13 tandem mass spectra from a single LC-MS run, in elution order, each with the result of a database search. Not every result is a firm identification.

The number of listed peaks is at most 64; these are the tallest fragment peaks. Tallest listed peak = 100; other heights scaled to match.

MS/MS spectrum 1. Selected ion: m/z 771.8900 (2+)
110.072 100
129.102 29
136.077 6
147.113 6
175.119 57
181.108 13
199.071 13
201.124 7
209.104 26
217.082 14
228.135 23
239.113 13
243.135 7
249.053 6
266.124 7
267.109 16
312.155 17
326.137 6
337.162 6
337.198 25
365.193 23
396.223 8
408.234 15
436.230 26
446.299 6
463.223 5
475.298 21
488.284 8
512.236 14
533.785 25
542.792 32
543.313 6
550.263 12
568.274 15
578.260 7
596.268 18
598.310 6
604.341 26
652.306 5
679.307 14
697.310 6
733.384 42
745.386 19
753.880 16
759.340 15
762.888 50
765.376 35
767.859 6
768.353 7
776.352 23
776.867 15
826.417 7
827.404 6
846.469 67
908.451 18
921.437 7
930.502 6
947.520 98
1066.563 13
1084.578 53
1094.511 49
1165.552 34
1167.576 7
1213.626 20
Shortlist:
1. ESLEHTLEETKAR - 99%
Modified residues: none; Order not shown by the fragments: E1-S2, T10-A12
Peaks accounted for:
ion	m/z
y1	175.12
y4	475.30
y5	604.34
y6	733.38
y7	846.47
y8	947.52
y9	1084.58
y9++	542.79
y10	1213.63
b2	217.08
b5	596.27
b6	697.31
y9-H2O	1066.56
y9-H2O++	533.79
y10-H2O++	598.31
b2-H2O	199.07
b3-H2O	312.16
b5-H2O	578.26
b6-H2O	679.31
b8-H2O	921.44
a5	568.27
p-H2O++	762.89
internal-SL	201.12
internal-HT	239.11
internal-LE	243.14
internal-EH	267.11
Imm-H	110.07

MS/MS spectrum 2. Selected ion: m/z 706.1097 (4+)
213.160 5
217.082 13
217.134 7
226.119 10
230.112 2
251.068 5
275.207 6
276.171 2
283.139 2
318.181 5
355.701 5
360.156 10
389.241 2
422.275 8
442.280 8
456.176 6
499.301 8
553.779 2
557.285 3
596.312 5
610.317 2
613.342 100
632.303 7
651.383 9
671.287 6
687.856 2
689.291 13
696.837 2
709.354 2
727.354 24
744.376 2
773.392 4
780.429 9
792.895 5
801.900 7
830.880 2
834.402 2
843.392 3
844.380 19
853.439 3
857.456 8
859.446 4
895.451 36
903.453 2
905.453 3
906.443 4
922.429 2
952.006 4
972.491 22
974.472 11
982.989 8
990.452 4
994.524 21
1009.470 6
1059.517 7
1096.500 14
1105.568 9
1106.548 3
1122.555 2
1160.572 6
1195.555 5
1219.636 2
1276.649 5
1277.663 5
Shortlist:
1. SRVVGNPFDSKTEQGPQVDETQFKK - 99%
Modified residues: none; Order not shown by the fragments: S1-V4, K11-E13, P16-Q17, T21-Q22
Peaks accounted for:
ion	m/z
y2	275.21
y3	422.28
y5	651.38
y6	780.43
y7	895.45
y8	994.52
y10	1219.64
y10++	610.32
y11	1276.65
y17++	982.99
b4	442.28
b5	499.30
b6	613.34
b7++	355.70
b8	857.46
b9	972.49
b10	1059.52
b13++	709.35
b14++	773.39
b15++	801.90
y9-NH3	1105.57
y17-NH3++	974.47
b6-NH3	596.31
b15-H2O++	792.90
b17-H2O++	905.45
internal-PQ	226.12
internal-TQ	230.11
internal-FK	276.17
internal-QGP	283.14
internal-PFD	360.16
y11 isotope	1277.66

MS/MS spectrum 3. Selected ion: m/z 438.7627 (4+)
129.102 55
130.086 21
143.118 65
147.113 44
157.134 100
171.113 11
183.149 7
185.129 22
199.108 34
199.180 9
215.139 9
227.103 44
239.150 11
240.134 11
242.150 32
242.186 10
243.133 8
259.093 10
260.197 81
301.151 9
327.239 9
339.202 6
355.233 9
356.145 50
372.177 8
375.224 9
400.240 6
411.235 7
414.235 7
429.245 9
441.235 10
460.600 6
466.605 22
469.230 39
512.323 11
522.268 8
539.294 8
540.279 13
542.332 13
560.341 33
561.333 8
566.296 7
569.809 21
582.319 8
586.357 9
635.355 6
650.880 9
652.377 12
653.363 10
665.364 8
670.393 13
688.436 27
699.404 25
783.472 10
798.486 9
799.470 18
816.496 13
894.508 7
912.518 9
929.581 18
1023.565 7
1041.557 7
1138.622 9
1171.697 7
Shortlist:
1. AIGLPEELIQKGKDIK - 99%
Modified residues: none; Order not shown by the fragments: A1-I2, E7-L8, G12-K13
Peaks accounted for:
ion	m/z
y1	147.11
y2	260.20
y3	375.22
y5	560.34
y6	688.44
y7	816.50
y8	929.58
y10	1171.70
y10++	586.36
y11++	650.88
y12++	699.40
y12+++	466.61
b2	185.13
b3	242.15
b4	355.23
y1-H2O	129.10
y1-NH3	130.09
y2-H2O	242.19
y5-H2O	542.33
y7-H2O	798.49
y7-NH3	799.47
y7-NH3++	400.24
a2	157.13
a4	327.24
internal-IG-CO	143.12
internal-IG	171.11
internal-PE-CO	199.11
internal-EL-CO	215.14
internal-PE	227.10
internal-EL	243.13
internal-EE	259.09
internal-GKD	301.15
internal-PEE	356.15
internal-EEL	372.18
internal-GKDI	414.24
internal-KGKD	429.25
internal-LPEE	469.23

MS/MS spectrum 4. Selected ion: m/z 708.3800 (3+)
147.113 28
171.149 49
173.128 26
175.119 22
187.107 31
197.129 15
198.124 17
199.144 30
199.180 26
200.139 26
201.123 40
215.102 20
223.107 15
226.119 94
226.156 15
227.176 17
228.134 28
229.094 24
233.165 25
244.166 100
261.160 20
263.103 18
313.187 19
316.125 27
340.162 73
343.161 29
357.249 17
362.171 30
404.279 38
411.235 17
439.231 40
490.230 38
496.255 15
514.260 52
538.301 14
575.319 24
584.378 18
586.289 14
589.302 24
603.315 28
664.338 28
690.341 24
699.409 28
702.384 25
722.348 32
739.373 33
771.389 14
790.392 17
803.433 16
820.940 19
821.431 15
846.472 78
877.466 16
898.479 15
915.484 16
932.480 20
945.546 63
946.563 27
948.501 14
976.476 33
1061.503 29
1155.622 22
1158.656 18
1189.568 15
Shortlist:
1. VVNNSPQPQNVVFDVQIPK at M+1 - 90%
Modified residues: none; Order not shown by the fragments: N4-S5, P6-Q7, P8-Q9, N10-V11, V15-Q16
Peaks accounted for:
ion	m/z
y1	147.11
y2	244.17
y3	357.25
y5	584.38
y6	699.41
y7	846.47
y8	945.55
y10	1158.66
b2	199.14
b3	313.19
b5	514.26
b7	739.37
y2-H2O	226.16
b5-H2O	496.26
b7-NH3	722.35
b10-NH3	1061.50
a2	171.15
internal-NNS	316.13
internal-PQN	340.16
internal-DVQ	343.16
internal-VFD	362.17
internal-PQNV	439.23
internal-FDVQ	490.23
internal-PQNVV	538.30
internal-PQPQNV	664.34

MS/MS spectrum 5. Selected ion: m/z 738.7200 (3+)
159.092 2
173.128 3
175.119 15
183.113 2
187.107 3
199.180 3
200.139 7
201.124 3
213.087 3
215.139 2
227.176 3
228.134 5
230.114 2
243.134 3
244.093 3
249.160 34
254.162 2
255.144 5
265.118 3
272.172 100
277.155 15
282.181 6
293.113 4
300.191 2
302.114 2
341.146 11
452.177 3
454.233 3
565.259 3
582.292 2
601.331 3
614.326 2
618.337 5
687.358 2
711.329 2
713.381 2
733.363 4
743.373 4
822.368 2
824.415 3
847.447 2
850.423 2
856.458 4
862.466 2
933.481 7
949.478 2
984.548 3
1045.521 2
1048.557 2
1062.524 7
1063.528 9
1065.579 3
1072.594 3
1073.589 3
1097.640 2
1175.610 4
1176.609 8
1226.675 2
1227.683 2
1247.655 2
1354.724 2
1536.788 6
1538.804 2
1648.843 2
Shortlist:
1. LYEPDQLQELKIENLDPR at M+1 - 90%
Modified residues: none; Order not shown by the fragments: L1-Y2, E3-L7, N14-D16
Peaks accounted for:
ion	m/z
y1	175.12
y2	272.17
y5	614.33
y6	743.37
y7	856.46
y8	984.55
y9	1097.64
y10	1226.68
y11	1354.72
b2	277.16
y2-H2O	254.16
y2-NH3	255.14
y14-NH3++	847.45
a2	249.16
internal-NL-CO	200.14
internal-PD	213.09
internal-EL-CO	215.14
internal-NL	228.13
internal-EL	243.13
internal-DQ	244.09
internal-YE-CO	265.12
internal-YE	293.11
internal-PDQ	341.15
internal-PDQL	454.23
internal-PDQLQ	582.29
internal-PDQLQE	711.33
y10 isotope	1227.68

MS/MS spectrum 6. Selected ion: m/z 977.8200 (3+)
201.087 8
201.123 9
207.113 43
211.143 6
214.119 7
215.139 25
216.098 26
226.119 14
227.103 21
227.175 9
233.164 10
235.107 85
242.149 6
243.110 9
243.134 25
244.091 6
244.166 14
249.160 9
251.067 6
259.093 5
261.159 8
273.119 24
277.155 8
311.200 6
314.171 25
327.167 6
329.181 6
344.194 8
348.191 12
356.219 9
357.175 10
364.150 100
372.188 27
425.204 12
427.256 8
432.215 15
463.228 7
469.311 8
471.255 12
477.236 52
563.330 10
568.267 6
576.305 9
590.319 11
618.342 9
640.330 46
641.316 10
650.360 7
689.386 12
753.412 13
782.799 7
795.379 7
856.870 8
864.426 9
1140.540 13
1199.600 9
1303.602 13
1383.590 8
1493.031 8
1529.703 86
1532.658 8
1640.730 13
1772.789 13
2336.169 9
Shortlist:
1. YAELLVSQGVVNQPEYEEEISKYDK at M+1 - 75%
2. YAELLVSQGVVN(deam)QPEYEEEISKYDK - 10%
Peaks accounted for for the first candidate:
ion	m/z
y3	425.20
y4++	277.16
y5	640.33
y6	753.41
y9	1140.54
y10	1303.60
y12	1529.70
b2	235.11
b3	364.15
b4	477.24
b5	590.32
b6	689.39
y13-NH3	1640.73
a2	207.11
internal-AE	201.09
internal-IS	201.12
internal-VN	214.12
internal-EL-CO	215.14
internal-SQ	216.10
internal-QP	226.12
internal-PE	227.10
internal-LL	227.18
internal-NQ	243.11
internal-EL	243.13
internal-EE	259.09
internal-SQG	273.12
internal-AEL	314.17
internal-ELL	356.22
internal-VSQG	372.19
internal-AELL	427.26

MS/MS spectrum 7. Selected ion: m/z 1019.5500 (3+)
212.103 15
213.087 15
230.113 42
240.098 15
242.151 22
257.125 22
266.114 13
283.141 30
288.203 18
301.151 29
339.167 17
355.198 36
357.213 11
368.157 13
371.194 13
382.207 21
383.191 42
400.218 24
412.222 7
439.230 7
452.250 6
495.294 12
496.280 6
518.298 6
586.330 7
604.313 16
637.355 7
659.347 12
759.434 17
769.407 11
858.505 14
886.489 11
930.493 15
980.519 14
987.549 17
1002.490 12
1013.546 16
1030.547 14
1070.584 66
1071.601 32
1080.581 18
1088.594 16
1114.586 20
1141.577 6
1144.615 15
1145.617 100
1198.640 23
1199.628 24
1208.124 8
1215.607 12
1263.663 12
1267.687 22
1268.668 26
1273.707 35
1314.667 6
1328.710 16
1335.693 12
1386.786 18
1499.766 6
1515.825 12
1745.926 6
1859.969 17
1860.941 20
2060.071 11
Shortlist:
1. QTAVLQQQVTVNTEELKGTEVQLTELR at M+1 - 90%
Modified residues: none; Order not shown by the fragments: Q1-T2, L5-Q6, Q7-V9, T10-V11, T13-E14, Q22-L23, T24-E25, L26-R27
Peaks accounted for:
ion	m/z
y2	288.20
y4	518.30
y6	759.43
y7	858.51
y8	987.55
y9	1088.59
y10	1145.62
y11	1273.71
y11++	637.36
y12	1386.79
y13	1515.83
y15	1745.93
y16	1859.97
y16++	930.49
y18	2060.07
y18++	1030.55
y21++	1208.12
y23++	1328.71
b2	230.11
b3	301.15
b4	400.22
y9-H2O	1070.58
y21-NH3++	1199.63
y22-NH3++	1263.66
b2-H2O	212.10
b2-NH3	213.09
b3-H2O	283.14
b4-H2O	382.21
b4-NH3	383.19
b5-H2O	495.29
b5-NH3	496.28
b10-NH3	1080.58
p-NH3+++	1013.55
internal-LQ	242.15
internal-QQ	257.13

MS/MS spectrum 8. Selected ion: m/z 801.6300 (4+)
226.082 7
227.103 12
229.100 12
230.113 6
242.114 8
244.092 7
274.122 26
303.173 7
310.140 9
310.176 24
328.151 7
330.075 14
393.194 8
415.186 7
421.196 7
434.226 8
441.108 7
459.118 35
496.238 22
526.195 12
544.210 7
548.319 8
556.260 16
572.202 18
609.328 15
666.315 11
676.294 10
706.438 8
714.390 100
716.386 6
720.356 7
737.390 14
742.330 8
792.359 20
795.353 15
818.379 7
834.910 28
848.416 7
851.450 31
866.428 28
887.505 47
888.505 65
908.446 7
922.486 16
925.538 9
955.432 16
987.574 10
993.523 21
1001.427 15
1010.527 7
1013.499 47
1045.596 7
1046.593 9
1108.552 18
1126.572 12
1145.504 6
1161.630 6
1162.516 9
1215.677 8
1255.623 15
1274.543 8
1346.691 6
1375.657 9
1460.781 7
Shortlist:
1. AAMFPETLDEGMQIPSTQFDAAHPTNVQR at M+1 - 90%
Modified residues: none; Order not shown by the fragments: A1-M3, P5-G11, M12-I14, P15-Q18, P24-R29
Peaks accounted for:
ion	m/z
y6	714.39
y7	851.45
y8	922.49
y9	993.52
y10	1108.55
y11	1255.62
y15++	834.91
b3	274.12
b4	421.20
b11	1162.52
a4	393.19
internal-PET-H2O	310.14
internal-PET	328.15
internal-LDEG	415.19
internal-PETLD	556.26
internal-PSTQFD	676.29

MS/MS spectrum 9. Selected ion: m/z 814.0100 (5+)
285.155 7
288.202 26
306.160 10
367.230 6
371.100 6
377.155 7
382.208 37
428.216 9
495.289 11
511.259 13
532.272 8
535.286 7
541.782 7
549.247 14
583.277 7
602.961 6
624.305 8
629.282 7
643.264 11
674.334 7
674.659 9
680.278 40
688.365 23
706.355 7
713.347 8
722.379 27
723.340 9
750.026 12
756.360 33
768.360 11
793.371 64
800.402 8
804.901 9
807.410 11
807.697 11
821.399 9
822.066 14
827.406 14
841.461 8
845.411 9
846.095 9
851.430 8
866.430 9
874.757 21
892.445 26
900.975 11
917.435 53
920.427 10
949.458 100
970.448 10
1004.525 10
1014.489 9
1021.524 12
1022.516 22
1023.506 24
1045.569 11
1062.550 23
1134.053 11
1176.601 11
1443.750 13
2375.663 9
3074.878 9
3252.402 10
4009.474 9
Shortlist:
1. EHQEEVDGLHKHLGNTVNVEVDAAPGLNLGVIMNEMR at M+1 - 80%
Peaks accounted for:
ion	m/z
y2	306.16
y4	549.25
y5	680.28
y6	793.37
y7	892.45
y8	949.46
y9	1062.55
y10	1176.60
y13	1443.75
y13++	722.38
b22+++	827.41
b24+++	874.76
b3-H2O	377.16
b13-NH3++	768.36
internal-LGN	285.16
internal-PGLN	382.21

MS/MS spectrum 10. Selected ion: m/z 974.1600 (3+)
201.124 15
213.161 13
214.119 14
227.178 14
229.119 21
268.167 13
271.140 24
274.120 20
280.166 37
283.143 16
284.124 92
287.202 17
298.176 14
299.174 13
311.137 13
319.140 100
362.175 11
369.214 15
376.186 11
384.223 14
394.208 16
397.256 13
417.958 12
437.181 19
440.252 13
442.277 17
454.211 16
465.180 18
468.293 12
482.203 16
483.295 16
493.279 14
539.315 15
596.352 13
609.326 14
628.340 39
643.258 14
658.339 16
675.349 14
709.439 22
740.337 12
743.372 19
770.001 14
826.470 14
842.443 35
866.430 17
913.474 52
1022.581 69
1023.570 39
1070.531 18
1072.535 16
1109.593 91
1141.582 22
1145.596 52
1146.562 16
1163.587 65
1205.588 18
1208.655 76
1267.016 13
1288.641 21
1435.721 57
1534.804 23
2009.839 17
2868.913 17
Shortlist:
1. GNFYIFDVLDQDGNIVSPSEIQAHLK at M+1 - 55%
2. GNFYIFDVLDQDGN(deam)IVSPSEIQAHLK - 20%
3. GNFYIFDVLDQ(deam)DGNIVSPSEIQAHLK - 15%
Peaks accounted for for the first candidate:
ion	m/z
y3	397.26
y4	468.29
y5	596.35
y6	709.44
y10	1109.59
y11	1208.66
b3	319.14
b4	482.20
b4-NH3	465.18
a4	454.21
internal-IFD	376.19
internal-GNIV	384.22

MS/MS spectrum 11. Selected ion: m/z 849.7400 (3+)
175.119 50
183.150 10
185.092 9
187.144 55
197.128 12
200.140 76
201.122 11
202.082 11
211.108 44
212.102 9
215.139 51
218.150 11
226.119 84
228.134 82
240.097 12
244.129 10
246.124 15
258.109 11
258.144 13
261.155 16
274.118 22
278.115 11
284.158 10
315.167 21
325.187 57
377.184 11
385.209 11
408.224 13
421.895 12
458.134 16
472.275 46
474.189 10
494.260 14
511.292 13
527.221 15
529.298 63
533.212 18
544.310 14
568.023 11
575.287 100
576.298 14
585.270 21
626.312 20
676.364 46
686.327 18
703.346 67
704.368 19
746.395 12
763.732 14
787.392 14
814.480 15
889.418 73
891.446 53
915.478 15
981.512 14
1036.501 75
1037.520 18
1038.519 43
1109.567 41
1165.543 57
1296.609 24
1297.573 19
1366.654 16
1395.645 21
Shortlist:
1. SWGGYVLYPQVMEFWQGQTNR at M+1 - 90%
Modified residues: none; Order not shown by the fragments: S1-W2, G3-Q10, V11-M12, G17-N20
Peaks accounted for:
ion	m/z
y1	175.12
y5	575.29
y6	703.35
y7	889.42
y8	1036.50
y9	1165.54
y11	1395.65
b2	274.12
y6-NH3	686.33
b5-H2O	533.21
a2	246.12
internal-GGY	278.12
internal-PQV	325.19
internal-GGYV	377.18
internal-PQVME	585.27

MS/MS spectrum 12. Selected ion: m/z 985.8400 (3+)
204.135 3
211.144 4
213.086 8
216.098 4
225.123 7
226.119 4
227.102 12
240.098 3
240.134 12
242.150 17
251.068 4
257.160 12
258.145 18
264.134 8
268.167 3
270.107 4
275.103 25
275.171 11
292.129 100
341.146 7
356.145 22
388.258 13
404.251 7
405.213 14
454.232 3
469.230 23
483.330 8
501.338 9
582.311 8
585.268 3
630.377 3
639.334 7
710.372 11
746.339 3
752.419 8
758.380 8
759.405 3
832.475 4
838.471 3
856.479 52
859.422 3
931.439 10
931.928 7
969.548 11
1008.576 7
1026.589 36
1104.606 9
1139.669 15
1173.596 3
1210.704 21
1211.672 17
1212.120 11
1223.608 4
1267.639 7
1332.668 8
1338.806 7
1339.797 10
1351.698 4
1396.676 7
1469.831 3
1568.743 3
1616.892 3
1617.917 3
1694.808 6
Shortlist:
1. YQLQSQENFEAFMKAIGLPEELIQK at M+1 - 65%
2. YQLQSQEN(deam)FEAFMKAIGLPEELIQK - 15%
3. YQLQSQ(deam)ENFEAFMKAIGLPEELIQK - 10%
Peaks accounted for for the first candidate:
ion	m/z
y2	275.17
y3	388.26
y4	501.34
y5	630.38
y7	856.48
y8	969.55
y9	1026.59
y10	1139.67
y11	1210.70
y12	1338.81
y13	1469.83
y14	1616.89
b2	292.13
b3	405.21
y2-H2O	257.16
y2-NH3	258.15
y4-H2O	483.33
y7-H2O	838.47
y9-H2O	1008.58
b2-NH3	275.10
a2	264.13
internal-LP	211.14
internal-QS	216.10
internal-PE	227.10
internal-QL	242.15
internal-GLP	268.17
internal-PEE	356.15
internal-LPEE	469.23
internal-PEELI	582.31
internal-PEELIQ	710.37

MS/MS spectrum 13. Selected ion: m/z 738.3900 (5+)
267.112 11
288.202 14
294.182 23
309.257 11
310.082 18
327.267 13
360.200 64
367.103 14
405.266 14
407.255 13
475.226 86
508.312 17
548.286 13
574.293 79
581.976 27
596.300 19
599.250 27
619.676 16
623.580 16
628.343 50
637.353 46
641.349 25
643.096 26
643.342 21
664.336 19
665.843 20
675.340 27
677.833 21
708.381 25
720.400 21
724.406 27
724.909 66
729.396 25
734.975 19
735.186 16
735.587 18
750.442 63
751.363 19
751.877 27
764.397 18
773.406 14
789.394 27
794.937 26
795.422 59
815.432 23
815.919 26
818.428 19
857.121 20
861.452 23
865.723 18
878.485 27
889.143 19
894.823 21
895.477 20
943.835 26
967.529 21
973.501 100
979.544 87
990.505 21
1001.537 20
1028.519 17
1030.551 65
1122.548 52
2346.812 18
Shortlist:
1. KGPQVRDWSHYFKIIEDLRAQIFANTVDNAR - 90%
Modified residues: none; Order not shown by the fragments: K1-W8, S9-H10, I15-D17, L18-A24, N29-R31
Peaks accounted for:
ion	m/z
y3	360.20
y4	475.23
y5	574.29
y6	675.34
y7	789.39
y14++	794.94
y17++	973.50
b8	967.53
b10++	596.30
b11++	677.83
b12++	751.36
b13++	815.43
y13-H2O++	729.40
b7-NH3	764.40
p-NH3^5	734.98

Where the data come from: Sample origin: Homo sapiens. The sample: material: colon mucosa biopsy (sigmoid); clinical group: ulcerative colitis (non-inflamed tissue); method: nanoLC C18, Q Exactive Plus, positive DDA, label-free. Proteins were cut into peptides with trypsin. For these spectra the fragmentation method was HCD.